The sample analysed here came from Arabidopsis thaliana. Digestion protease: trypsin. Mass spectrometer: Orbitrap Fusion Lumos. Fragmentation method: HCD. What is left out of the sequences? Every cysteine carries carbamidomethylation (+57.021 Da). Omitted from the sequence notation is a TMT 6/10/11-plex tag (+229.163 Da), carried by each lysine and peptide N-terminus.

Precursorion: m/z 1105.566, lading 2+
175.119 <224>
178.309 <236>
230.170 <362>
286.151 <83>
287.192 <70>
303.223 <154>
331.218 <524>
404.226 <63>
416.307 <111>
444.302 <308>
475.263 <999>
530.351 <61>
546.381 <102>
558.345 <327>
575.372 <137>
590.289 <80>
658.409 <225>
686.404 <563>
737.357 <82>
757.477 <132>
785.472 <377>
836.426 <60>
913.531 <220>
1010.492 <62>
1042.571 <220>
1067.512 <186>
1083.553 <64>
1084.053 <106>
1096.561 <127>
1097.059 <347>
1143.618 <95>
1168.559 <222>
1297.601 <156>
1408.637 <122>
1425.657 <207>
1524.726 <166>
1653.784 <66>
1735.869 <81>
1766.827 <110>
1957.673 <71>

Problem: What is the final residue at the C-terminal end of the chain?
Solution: Arginine, symbol R.

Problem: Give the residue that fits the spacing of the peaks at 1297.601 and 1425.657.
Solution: The gap equals 128.056 and corresponds to glutamine (Q), which has a residue mass of 128.059.

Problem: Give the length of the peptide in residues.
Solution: Its length is 18 residues.

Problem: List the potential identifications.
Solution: TINQVQETGSSVFDATQR
Estimated confidence: 99%

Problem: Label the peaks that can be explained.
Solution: y(1) (175.119), y(3) (404.226), y(4) (475.263), y(5) (590.289), y(6) (737.357), y(7) (836.426), y(9) (1010.492), y(10) (1067.512), y(11) (1168.559), y(12) (1297.601), y(13) (1425.657), y(14) (1524.726), y(16) (1766.827), b(1) (331.218), b(2) (444.302), b(3) (558.345), b(4) (686.404), b(5) (785.472), b(6) (913.531), b(7) (1042.571), b(8) (1143.618), b(14) (1735.869), y(2)-NH3 (286.151), y(13)-NH3 (1408.637), a(1) (303.223), a(2) (416.307), a(3) (530.351), a(4) (658.409), a(5) (757.477), prec-H2O++ (1096.561), prec-NH3++ (1097.059), whole tag (230.170)